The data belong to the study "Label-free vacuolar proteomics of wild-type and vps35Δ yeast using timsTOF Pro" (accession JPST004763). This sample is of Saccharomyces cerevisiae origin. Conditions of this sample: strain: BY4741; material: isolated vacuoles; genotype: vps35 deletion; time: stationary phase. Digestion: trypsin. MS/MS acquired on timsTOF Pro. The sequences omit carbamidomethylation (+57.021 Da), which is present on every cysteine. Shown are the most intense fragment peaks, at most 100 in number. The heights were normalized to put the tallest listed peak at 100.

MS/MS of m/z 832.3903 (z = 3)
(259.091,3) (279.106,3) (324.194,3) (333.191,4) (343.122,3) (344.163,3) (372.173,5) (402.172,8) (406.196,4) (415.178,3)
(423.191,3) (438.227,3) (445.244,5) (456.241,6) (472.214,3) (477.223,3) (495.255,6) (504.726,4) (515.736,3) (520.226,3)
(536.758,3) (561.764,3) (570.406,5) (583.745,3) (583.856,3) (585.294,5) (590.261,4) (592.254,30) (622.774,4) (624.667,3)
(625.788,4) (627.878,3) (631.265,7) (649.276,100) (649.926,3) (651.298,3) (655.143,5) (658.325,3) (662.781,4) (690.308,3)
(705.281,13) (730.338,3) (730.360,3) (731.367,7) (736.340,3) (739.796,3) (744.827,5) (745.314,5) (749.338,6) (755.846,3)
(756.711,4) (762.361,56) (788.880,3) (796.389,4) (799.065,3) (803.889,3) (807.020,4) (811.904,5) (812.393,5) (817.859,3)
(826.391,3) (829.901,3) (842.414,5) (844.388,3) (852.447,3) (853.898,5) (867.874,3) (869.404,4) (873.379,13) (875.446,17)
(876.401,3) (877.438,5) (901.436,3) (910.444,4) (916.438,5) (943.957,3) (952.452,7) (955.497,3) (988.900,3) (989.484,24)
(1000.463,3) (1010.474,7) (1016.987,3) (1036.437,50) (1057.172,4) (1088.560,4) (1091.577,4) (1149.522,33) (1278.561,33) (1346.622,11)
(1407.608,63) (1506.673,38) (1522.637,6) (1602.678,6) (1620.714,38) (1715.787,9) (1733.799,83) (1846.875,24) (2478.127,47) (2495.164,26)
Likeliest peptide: TYHSSEPAYIEEVNLIGDESNK (confidence 0.99)
Modified residues: none
Formula: C108H163N27O41
Error: -0.4 ppm
Explained intensity: 73%
Protein's organism: Saccharomyces cerevisiae
Neutral mass: 2494.149 Da
Residues the ladder does not order: T1-H3, S4-E6, P7-A8, E19-K22
Ions assigned: internal-EE 259.091 | internal-IEE 372.173 | b(3) 402.172 | internal-YIE 406.196 | y(8)^2 438.227 | internal-PAYI 445.244 | internal-EVNL 456.241 | y(4) 477.223 | y(9)^2 495.255 | y(5) 592.254 | y(6)-H2O 631.265 | y(6) 649.276 | b(6) 705.281 | y(13)^2 730.360 | b(13)-H2O^2 744.827 | y(7) 762.361 | y(14)^2 811.904 | p-H2O^3 826.391 | b(8) 873.379 | y(8) 875.446 | b(17)-NH3^2 943.957 | b(17)^2 952.452 | y(9) 989.484 | b(9) 1036.437 | y(10) 1088.560 | b(10) 1149.522 | b(11) 1278.561 | y(12) 1346.622 | b(12) 1407.608 | b(13) 1506.673 | b(14)-H2O 1602.678 | b(14) 1620.714 | b(15)-H2O 1715.787 | b(15) 1733.799 | b(16) 1846.875 | p 2495.164